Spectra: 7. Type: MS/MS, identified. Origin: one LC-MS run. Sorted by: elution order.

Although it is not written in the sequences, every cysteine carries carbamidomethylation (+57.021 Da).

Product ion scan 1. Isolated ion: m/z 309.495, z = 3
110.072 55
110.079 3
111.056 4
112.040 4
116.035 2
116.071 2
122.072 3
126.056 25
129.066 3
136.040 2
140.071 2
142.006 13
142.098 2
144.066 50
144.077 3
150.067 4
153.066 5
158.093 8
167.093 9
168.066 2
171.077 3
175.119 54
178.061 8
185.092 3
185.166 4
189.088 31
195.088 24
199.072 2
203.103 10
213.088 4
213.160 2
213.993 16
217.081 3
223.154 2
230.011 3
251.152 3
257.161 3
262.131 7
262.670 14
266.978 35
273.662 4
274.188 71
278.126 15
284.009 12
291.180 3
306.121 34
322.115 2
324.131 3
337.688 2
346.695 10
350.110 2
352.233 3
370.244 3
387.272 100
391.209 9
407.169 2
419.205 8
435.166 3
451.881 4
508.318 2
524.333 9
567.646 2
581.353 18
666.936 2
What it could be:
1. DTEGHLVR 99%
Modified residues: none
Bonds covered: 6 of 7
Observed mass: 925.463 Da
Matched peaks:
175.119 → y1
274.188 → y2
387.272 → y3
524.333 → y4
262.670 → y4^2+
581.353 → y5
291.180 → y5^2+
217.081 → b2
158.093 → y1-NH3
257.161 → y2-NH3
370.244 → y3-NH3
346.695 → y6-H2O^2+
199.072 → b2-H2O
189.088 → a2
167.093 → internal-GH-CO
185.166 → internal-LV-CO
195.088 → internal-GH
213.160 → internal-LV
223.154 → internal-HL-CO
251.152 → internal-HL
306.121 → internal-EGH-H2O
324.131 → internal-EGH
110.072 → immonium H

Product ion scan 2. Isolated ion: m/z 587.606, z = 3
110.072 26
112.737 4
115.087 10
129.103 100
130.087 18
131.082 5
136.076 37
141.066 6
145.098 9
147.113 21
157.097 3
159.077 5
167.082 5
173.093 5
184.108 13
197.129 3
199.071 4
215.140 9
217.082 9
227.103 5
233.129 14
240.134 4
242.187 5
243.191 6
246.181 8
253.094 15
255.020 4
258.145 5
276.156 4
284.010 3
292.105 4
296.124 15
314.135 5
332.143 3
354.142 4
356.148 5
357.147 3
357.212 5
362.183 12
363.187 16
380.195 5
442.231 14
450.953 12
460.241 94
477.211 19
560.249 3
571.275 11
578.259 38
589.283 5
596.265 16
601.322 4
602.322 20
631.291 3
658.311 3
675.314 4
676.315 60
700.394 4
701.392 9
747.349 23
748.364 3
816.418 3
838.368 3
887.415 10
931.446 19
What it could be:
1. ELHN(deam)TPYGTASEPSEK 99%
Modified residues: deamidation on N4
Bonds covered: 9 of 15
Observed mass: 1759.796 Da
Matched peaks:
147.113 → y1
276.156 → y2
363.187 → y3
460.241 → y4
589.283 → y5
676.315 → y6
747.349 → y7
380.195 → b3
596.265 → b5
129.103 → y1-H2O
130.087 → y1-NH3
258.145 → y2-H2O
173.093 → y3-H2O^2+
442.231 → y4-H2O
571.275 → y5-H2O
658.311 → y6-H2O
887.415 → y9-H2O
362.183 → b3-H2O
477.211 → b4-H2O
578.259 → b5-H2O
675.314 → b6-H2O
838.368 → b7-H2O
215.140 → a2
131.082 → internal-GT-CO
141.066 → internal-GT-H2O
159.077 → internal-GT
199.071 → internal-N(deam)T-H2O
217.082 → internal-N(deam)T
227.103 → internal-EP
253.094 → internal-HN(deam)
296.124 → internal-N(deam)TP-H2O
314.135 → internal-N(deam)TP
354.142 → internal-HN(deam)T
110.072 → immonium H
136.076 → immonium Y

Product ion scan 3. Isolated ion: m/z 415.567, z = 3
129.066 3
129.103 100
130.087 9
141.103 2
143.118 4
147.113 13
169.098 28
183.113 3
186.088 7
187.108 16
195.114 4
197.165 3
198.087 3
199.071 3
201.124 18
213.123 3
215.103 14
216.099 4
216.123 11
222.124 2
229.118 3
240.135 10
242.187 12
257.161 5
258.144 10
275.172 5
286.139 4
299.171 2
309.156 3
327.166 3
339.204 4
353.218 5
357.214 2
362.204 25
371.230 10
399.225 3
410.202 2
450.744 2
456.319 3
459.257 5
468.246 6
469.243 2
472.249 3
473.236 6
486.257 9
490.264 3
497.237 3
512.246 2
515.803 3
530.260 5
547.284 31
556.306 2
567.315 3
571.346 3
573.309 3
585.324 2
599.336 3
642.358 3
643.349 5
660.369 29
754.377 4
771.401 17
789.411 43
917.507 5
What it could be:
1. VDLKELGQSQK 99%
Modified residues: none
Bonds covered: 10 of 10
Observed mass: 1243.679 Da
Matched peaks:
147.113 → y1
275.172 → y2
362.204 → y3
490.264 → y4
547.284 → y5
660.369 → y6
789.411 → y7
917.507 → y8
459.257 → y8^2+
515.803 → y9^2+
573.309 → y10^2+
215.103 → b2
585.324 → b5
129.103 → y1-H2O
130.087 → y1-NH3
257.161 → y2-H2O
258.144 → y2-NH3
472.249 → y4-H2O
473.236 → y4-NH3
530.260 → y5-NH3
642.358 → y6-H2O
771.401 → y7-H2O
450.744 → y8-NH3^2+
567.315 → b5-H2O
187.108 → a2
186.088 → internal-GQ
198.087 → internal-QS-H2O
201.124 → internal-DL-CO
216.099 → internal-QS
229.118 → internal-DL
242.187 → internal-LK
299.171 → internal-LGQ
353.218 → internal-LKE-H2O
357.214 → internal-DLK
371.230 → internal-LKE
486.257 → internal-DLKE

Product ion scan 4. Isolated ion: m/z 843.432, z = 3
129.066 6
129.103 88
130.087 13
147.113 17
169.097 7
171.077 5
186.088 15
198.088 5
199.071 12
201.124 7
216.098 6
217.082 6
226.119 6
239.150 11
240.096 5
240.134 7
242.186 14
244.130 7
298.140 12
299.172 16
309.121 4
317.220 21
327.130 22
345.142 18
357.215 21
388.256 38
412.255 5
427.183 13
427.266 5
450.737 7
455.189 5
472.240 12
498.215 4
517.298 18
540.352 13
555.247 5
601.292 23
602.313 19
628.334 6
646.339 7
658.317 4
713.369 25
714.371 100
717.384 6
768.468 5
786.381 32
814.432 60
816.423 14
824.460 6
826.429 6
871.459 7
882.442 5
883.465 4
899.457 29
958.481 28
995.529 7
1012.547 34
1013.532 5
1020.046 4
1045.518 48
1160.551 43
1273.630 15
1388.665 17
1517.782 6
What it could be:
1. AGSEQKGQIIKDIDSGSPAEEAGLK 99%
Modified residues: none
Bonds covered: 20 of 24
Observed mass: 2527.274 Da
Matched peaks:
147.113 → y1
317.220 → y3
388.256 → y4
517.298 → y5
646.339 → y6
717.384 → y7
814.432 → y8
958.481 → y10
1045.518 → y11
1160.551 → y12
1273.630 → y13
1388.665 → y14
129.066 → b2
216.098 → b3
345.142 → b4
601.292 → b6
658.317 → b7
786.381 → b8
899.457 → b9
1012.547 → b10
628.334 → b12^2+
129.103 → y1-H2O
130.087 → y1-NH3
242.186 → y2-H2O
883.465 → y9-H2O
1020.046 → y20-NH3^2+
198.088 → b3-H2O
327.130 → b4-H2O
455.189 → b5-H2O
882.442 → b9-NH3
995.529 → b10-NH3
871.459 → a9
169.097 → internal-PA
186.088 → internal-GQ
199.071 → internal-SE-H2O
217.082 → internal-SE
244.130 → internal-KD
298.140 → internal-PAE
299.172 → internal-GQI
357.215 → internal-IKD
412.255 → internal-GQII
427.183 → internal-PAEE
427.266 → internal-KGQI
472.240 → internal-KDID

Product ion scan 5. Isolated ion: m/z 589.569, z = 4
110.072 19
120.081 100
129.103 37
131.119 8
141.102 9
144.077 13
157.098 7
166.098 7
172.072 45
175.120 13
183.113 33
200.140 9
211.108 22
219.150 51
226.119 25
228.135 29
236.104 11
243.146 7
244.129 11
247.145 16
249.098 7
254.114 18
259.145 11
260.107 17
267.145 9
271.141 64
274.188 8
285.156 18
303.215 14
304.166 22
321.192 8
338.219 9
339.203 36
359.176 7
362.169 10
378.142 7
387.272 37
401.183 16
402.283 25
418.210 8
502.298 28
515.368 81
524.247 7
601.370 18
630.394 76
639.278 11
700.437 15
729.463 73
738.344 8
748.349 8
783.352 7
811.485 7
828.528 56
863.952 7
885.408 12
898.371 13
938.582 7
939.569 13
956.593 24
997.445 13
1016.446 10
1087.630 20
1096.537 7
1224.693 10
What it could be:
1. INGVFVDKEEHMQVVDLVRK 99%
Modified residues: none
Bonds covered: 11 of 19
Observed mass: 2354.247 Da
Matched peaks:
303.215 → y2
402.283 → y3
515.368 → y4
630.394 → y5
729.463 → y6
828.528 → y7
956.593 → y8
1087.630 → y9
1224.693 → y10
228.135 → b2
285.156 → b3
129.103 → y1-H2O
938.582 → y8-H2O
939.569 → y8-NH3
211.108 → b2-NH3
267.145 → b3-H2O
200.140 → a2
144.077 → internal-NG-CO
157.098 → internal-GV
172.072 → internal-NG
219.150 → internal-VF-CO
244.129 → internal-DK
247.145 → internal-VF
260.107 → internal-MQ
271.141 → internal-NGV
304.166 → internal-GVF
359.176 → internal-MQV
362.169 → internal-FVD
418.210 → internal-NGVF
524.247 → internal-KEEH
110.072 → immonium H
120.081 → immonium F

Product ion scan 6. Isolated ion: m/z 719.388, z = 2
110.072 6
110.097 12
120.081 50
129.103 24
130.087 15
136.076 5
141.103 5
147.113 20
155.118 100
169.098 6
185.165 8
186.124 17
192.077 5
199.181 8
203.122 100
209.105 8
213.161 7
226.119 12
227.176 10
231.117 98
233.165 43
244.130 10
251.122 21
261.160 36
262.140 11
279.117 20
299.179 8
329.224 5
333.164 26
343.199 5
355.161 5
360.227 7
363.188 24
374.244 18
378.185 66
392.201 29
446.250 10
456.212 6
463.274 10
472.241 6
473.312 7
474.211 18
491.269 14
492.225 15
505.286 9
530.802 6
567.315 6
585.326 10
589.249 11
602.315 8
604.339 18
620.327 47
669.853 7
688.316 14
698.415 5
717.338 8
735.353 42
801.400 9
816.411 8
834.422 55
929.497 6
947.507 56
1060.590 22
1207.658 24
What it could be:
1. VMFLLVDKETDK 99%
Modified residues: none
Bonds covered: 10 of 11
Observed mass: 1436.761 Da
Matched peaks:
147.113 → y1
262.140 → y2
363.188 → y3
620.327 → y5
735.353 → y6
834.422 → y7
947.507 → y8
1060.590 → y9
530.802 → y9^2+
1207.658 → y10
604.339 → y10^2+
669.853 → y11^2+
231.117 → b2
378.185 → b3
491.269 → b4
129.103 → y1-H2O
130.087 → y1-NH3
244.130 → y2-H2O
602.315 → y5-H2O
717.338 → y6-H2O
816.411 → y7-H2O
929.497 → y8-H2O
203.122 → a2
463.274 → a4
185.165 → internal-LV-CO
199.181 → internal-LL-CO
213.161 → internal-LV
227.176 → internal-LL
233.165 → internal-FL-CO
251.122 → internal-MF-CO
261.160 → internal-FL
279.117 → internal-MF
343.199 → internal-VDK
374.244 → internal-FLL
392.201 → internal-MFL
472.241 → internal-VDKE
473.312 → internal-FLLV
505.286 → internal-MFLL
120.081 → immonium F

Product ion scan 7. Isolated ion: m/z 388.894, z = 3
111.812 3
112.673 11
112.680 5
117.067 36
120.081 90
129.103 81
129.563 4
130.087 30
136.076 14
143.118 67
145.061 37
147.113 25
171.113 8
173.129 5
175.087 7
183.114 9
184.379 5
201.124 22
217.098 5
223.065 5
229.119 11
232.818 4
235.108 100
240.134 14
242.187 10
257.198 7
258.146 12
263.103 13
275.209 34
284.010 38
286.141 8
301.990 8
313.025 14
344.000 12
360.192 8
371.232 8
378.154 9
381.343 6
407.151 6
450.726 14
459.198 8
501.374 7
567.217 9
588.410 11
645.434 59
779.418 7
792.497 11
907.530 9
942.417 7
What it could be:
1. SGIDFGSLLKK 99%
Modified residues: none
Bonds covered: 8 of 10
Observed mass: 1163.660 Da
Matched peaks:
147.113 → y1
275.209 → y2
501.374 → y4
588.410 → y5
645.434 → y6
792.497 → y7
907.530 → y8
145.061 → b2
258.146 → b3
129.103 → y1-H2O
130.087 → y1-NH3
257.198 → y2-H2O
240.134 → b3-H2O
117.067 → a2
143.118 → internal-GI-CO
171.113 → internal-GI
173.129 → internal-SL-CO
183.114 → internal-SL-H2O
201.124 → internal-SL
229.119 → internal-ID
235.108 → internal-DF-CO
242.187 → internal-LK
263.103 → internal-DF
286.141 → internal-GID
371.232 → internal-GSLL
120.081 → immonium F

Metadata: Derived from Homo sapiens. The digesting enzyme was trypsin. The data were collected using HCD fragmentation.